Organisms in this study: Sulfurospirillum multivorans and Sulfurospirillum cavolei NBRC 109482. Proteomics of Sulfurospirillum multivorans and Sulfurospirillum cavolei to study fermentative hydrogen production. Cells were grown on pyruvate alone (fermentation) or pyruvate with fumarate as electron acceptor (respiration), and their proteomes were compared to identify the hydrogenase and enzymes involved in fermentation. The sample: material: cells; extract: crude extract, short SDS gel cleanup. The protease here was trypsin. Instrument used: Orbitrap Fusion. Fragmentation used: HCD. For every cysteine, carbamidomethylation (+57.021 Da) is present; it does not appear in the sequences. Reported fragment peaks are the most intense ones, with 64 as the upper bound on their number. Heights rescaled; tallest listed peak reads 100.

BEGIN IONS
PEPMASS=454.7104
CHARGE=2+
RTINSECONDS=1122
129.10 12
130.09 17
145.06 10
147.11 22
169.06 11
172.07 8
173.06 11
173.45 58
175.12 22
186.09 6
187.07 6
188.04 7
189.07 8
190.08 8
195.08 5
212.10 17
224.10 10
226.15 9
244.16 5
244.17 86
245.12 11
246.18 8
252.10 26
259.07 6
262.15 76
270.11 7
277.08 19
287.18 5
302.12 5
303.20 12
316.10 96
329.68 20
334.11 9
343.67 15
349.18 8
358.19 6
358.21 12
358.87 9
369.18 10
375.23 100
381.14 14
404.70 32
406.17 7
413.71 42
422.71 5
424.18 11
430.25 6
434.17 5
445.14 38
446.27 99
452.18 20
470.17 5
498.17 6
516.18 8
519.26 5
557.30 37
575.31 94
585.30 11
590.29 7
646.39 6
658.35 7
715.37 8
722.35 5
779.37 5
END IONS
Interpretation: EGM(+15.99)EALSR [very high]
Modifications: oxidation on M3
Formula: C35H61N11O15S
Monoisotopic mass: 907.4069 Da
Cleavages seen: 7 of 7
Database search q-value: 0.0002
Source protein: Membrane protein (SMUL_1253, A0AA86ALM7)
Residues: 300-307
Organism: Sulfurospirillum multivorans
Residues the ladder does not order: none
Fragment ions: 169.06 b2-H2O+ | 175.12 y1+ | 187.07 b2+ | 245.12 y2-NH3+ | 259.07 int M(+15.99)E-H2O | 262.15 y2+ | 270.11 b3-CH4SO+ | 277.08 int M(+15.99)E | 316.10 b3-H2O+ | 334.11 b3+ | 358.21 y3-NH3+ | 375.23 y3+ | 422.71 parent-CH4SO++ | 445.14 b4-H2O+ | 446.27 y4+ | 516.18 b5-H2O+ | 557.30 y5-H2O+ | 575.31 y5+ | 658.35 y6-CH4SO+ | 715.37 y7-CH4SO+ | 722.35 y6+ | 779.37 y7+